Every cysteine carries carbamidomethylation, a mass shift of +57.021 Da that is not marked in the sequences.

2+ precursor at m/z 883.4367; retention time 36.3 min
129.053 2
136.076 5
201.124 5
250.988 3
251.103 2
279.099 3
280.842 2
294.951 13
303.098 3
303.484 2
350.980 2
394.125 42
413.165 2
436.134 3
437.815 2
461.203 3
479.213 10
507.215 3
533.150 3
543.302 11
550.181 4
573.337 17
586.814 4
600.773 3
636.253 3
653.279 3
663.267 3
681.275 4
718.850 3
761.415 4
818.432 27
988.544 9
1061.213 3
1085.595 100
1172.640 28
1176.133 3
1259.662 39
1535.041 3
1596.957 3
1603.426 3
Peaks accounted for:
y5 573.337
y7 +ST 761.415
y8 +G 818.432
y10 +GL 988.544
y11 +P 1085.595
y11++ 543.302
y12 +S 1172.640
y12++ 586.814
y13 +S 1259.662
b2 +YD 279.099
b3 +D 394.125
b4 +I 507.215
b6 +SS 681.275
b6-H2O 663.267
a2 251.103
a4 479.213
a6 653.279
int. IS 201.124
imm. Y 136.076
Assignment: YDDISSPGLGSTPLTSR (secure, 99%)
Modified residues: none
Calculated mass: 1764.8530 Da
Error: +3.3 ppm
From protein: Nucleoporin NUP35 (NUP35, Q8NFH5)
Order taken from the database: Y1-D2, G8-L9, S11-T12, P13-R17

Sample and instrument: Source species: Homo sapiens. MS/MS fragmentation: HCD.